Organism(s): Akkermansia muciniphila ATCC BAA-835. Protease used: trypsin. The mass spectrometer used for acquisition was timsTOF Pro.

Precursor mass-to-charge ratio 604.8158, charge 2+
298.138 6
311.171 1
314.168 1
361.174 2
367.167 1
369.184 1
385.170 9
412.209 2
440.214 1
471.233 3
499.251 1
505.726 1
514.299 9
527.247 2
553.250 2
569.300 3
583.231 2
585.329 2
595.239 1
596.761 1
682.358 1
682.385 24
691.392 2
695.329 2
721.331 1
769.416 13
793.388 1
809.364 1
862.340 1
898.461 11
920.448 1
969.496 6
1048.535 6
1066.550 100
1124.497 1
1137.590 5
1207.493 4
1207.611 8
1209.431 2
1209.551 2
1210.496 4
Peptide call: AAPAESPAPAAQK, near certain
Modifications: none; Formula: C52H85N15O18; Calculated monoisotopic mass: 1207.6197 Da; Mass error: -2.2 ppm; Bond coverage: 8 of 12; Protein: Metallothionein (Amuc_1311, B2URQ0); Protein positions: 24-36; Measured neutral mass: 1207.617 Da; Residues whose order the peaks leave open: P9-K13
Fragment ions: 298.138 [int PAE]; 311.171 [b4]; 385.170 [int PAES]; 440.214 [b5]; 499.251 [a6]; 514.299 [y5]; 527.247 [b6]; 569.300 [y12(2+)]; 585.329 [y6]; 682.385 [y7]; 695.329 [b8]; 769.416 [y8]; 898.461 [y9]; 969.496 [y10]; 1048.535 [y11-18]; 1066.550 [y11]; 1137.590 [y12]